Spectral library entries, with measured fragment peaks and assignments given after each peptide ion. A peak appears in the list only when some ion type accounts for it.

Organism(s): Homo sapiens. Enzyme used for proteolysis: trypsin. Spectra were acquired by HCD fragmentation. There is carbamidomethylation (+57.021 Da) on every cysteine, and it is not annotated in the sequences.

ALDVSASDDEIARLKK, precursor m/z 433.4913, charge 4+
mz:187.109 | rel_int:100.0 | ion:internal VS
mz:157.135 | rel_int:93.9 | ion:a2
mz:129.103 | rel_int:69.5 | ion:y1-H2O
mz:147.113 | rel_int:65.6 | ion:y1
mz:544.314 | rel_int:59.0 | ion:y9++
mz:486.796 | rel_int:56.9 | ion:y8++
mz:588.331 | rel_int:56.3 | ion:y10++ iso1
mz:587.827 | rel_int:56.0 | ion:y10++
mz:666.861 | rel_int:45.9 | ion:y12++
mz:130.087 | rel_int:38.9 | ion:y1-NH3
mz:300.157 | rel_int:33.5 | ion:b3
mz:185.130 | rel_int:32.3 | ion:b2
mz:657.857 | rel_int:25.7 | ion:y12-H2O++
mz:615.430 | rel_int:24.7 | ion:y5
mz:159.077 | rel_int:20.3 | ion:internal SA
mz:203.067 | rel_int:19.2 | ion:internal SD
mz:131.082 | rel_int:18.9 | ion:internal SA-CO
mz:258.146 | rel_int:18.1 | ion:internal VSA
mz:623.340 | rel_int:17.7 | ion:y11++
mz:215.104 | rel_int:17.3 | ion:internal DV
mz:102.056 | rel_int:17.0 | ion:Imm-E
mz:217.082 | rel_int:10.6 | ion:internal DE-CO
mz:245.078 | rel_int:10.6 | ion:internal DE
mz:728.511 | rel_int:10.2 | ion:y6
mz:420.277 | rel_int:9.6 | ion:y7-H2O++
mz:544.391 | rel_int:9.2 | ion:y4
mz:240.136 | rel_int:7.8 | ion:internal VSA-H2O
mz:578.818 | rel_int:6.6 | ion:y10-H2O++
mz:535.303 | rel_int:6.4 | ion:y9-H2O++
mz:469.326 | rel_int:6.3 | ion:internal ARLK
mz:231.059 | rel_int:6.2 | ion:internal DD
mz:447.136 | rel_int:6.1 | ion:internal SDDE
Conf.: confident, 99%

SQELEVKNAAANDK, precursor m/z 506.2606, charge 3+
mz:129.103 | rel_int:100.0 | ion:y1-H2O
mz:216.099 | rel_int:62.4 | ion:b2
mz:703.346 | rel_int:55.1 | ion:y7
mz:651.337 | rel_int:51.5 | ion:y12++
mz:586.817 | rel_int:39.9 | ion:y11++
mz:147.113 | rel_int:38.9 | ion:y1
mz:706.852 | rel_int:33.9 | ion:y13-NH3++
mz:642.333 | rel_int:31.3 | ion:y12-H2O++
mz:102.055 | rel_int:28.5 | ion:Imm-E
mz:199.072 | rel_int:27.8 | ion:b2-NH3
mz:447.218 | rel_int:26.6 | ion:y4
mz:521.273 | rel_int:13.1 | ion:y10-H2O++
mz:262.140 | rel_int:12.8 | ion:y2
mz:130.087 | rel_int:12.5 | ion:y1-NH3
mz:416.221 | rel_int:12.0 | ion:y8++
mz:465.753 | rel_int:11.6 | ion:y9++
mz:518.260 | rel_int:11.4 | ion:y5
mz:589.286 | rel_int:11.1 | ion:y6
mz:831.432 | rel_int:10.5 | ion:y8
mz:345.141 | rel_int:8.4 | ion:b3
mz:376.182 | rel_int:7.1 | ion:y3
Conf.: confident, 99%

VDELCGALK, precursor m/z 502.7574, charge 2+
mz:905.438 | rel_int:100.0 | ion:y8
mz:548.285 | rel_int:70.3 | ion:y5
mz:790.412 | rel_int:62.5 | ion:y7
mz:215.102 | rel_int:60.4 | ion:b2
mz:289.096 | rel_int:50.4 | ion:internal CGA
mz:187.108 | rel_int:49.1 | ion:a2
mz:661.369 | rel_int:46.9 | ion:y6
mz:388.255 | rel_int:41.3 | ion:y4
mz:260.197 | rel_int:39.0 | ion:y2
mz:147.113 | rel_int:38.0 | ion:y1
mz:129.102 | rel_int:37.2 | ion:y1-H2O
mz:245.076 | rel_int:24.5 | ion:internal DE
mz:402.180 | rel_int:21.2 | ion:internal LCGA
mz:344.145 | rel_int:20.0 | ion:b3
mz:130.086 | rel_int:16.8 | ion:y1-NH3
mz:772.402 | rel_int:15.6 | ion:y7-H2O
mz:218.059 | rel_int:11.5 | ion:internal CG
mz:358.160 | rel_int:10.2 | ion:internal DEL
mz:133.043 | rel_int:9.4 | ion:Imm-C(cam)
mz:887.426 | rel_int:9.3 | ion:y8-H2O
mz:331.235 | rel_int:9.2 | ion:y3
mz:217.082 | rel_int:8.2 | ion:internal DE-CO
mz:331.143 | rel_int:6.5 | ion:internal LCG
mz:215.139 | rel_int:6.4 | ion:internal EL-CO
mz:243.134 | rel_int:5.6 | ion:internal EL
mz:274.123 | rel_int:5.0 | ion:internal LC
Conf.: confident, 99%

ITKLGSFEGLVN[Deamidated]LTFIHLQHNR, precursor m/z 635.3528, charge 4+
mz:697.371 | rel_int:100.0 | ion:y11++
mz:746.905 | rel_int:66.4 | ion:y12++
mz:804.424 | rel_int:62.2 | ion:y6
mz:933.505 | rel_int:42.6 | ion:b9
mz:639.859 | rel_int:37.0 | ion:y10++
mz:583.318 | rel_int:36.4 | ion:y9++
mz:667.363 | rel_int:33.7 | ion:y5
mz:917.501 | rel_int:33.2 | ion:y7
mz:832.461 | rel_int:31.6 | ion:y14++ iso1
mz:175.119 | rel_int:30.6 | ion:y1
mz:554.280 | rel_int:28.9 | ion:y4
mz:215.140 | rel_int:22.8 | ion:b2
mz:831.956 | rel_int:21.8 | ion:y14++
mz:1046.586 | rel_int:21.8 | ion:b10
mz:532.790 | rel_int:21.5 | ion:y8++
mz:187.144 | rel_int:18.9 | ion:a2
mz:549.792 | rel_int:18.4 | ion:y19++++
mz:729.389 | rel_int:17.8 | ion:b14-NH3++
mz:927.998 | rel_int:16.4 | ion:b17-NH3++
mz:426.226 | rel_int:16.3 | ion:y3
mz:402.716 | rel_int:16.2 | ion:y6++
mz:1064.578 | rel_int:15.6 | ion:y8
mz:803.443 | rel_int:14.4 | ion:y13++
Conf.: confident, 99%